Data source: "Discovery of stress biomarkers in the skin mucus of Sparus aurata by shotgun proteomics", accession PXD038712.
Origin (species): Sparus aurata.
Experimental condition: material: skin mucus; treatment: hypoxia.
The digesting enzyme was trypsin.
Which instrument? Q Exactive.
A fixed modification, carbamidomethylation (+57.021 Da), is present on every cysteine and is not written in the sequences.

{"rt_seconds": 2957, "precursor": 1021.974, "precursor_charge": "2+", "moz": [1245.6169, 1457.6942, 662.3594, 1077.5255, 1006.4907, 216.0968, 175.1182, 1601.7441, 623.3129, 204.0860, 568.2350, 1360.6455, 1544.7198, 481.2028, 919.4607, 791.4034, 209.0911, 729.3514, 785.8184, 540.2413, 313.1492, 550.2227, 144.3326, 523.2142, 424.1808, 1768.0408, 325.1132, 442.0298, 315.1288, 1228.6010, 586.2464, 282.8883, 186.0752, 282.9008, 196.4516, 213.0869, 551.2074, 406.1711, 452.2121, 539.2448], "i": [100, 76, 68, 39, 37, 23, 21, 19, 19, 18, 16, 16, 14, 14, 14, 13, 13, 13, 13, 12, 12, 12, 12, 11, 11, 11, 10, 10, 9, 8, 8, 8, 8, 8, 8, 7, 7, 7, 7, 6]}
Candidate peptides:
1. EPSQGSPDPAASQEPYQVR (0.99)
PTMs: none
Chemical formula: C86H131N25O33
Theoretical neutral mass: 2041.9341 Da
Share of listed intensity explained: 78%
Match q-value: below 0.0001
Source protein: Oxysterol-binding protein (OSBPL11, A0A671WXI4)
Position in protein: 483-501
Species: Sparus aurata
Order not fixed by the main ion series: E1-Q4, P9-A10, P15-V18
Peak assignments:
175.12	y1
662.36	y5
791.40	y6
919.46	y7
1006.49	y8
1077.53	y9
1245.62	y11
623.31	y11²⁺
1360.65	y12
1457.69	y13
729.35	y13²⁺
1544.72	y14
1601.74	y15
586.25	b6
1228.60	y11-NH3
209.09	b2-H2O
424.18	b4-H2O
481.20	b5-H2O
568.24	b6-H2O
213.09	PD internal
216.10	SQ internal
313.15	PSQ internal
452.21	PDPAA internal
539.24	PDPAAS internal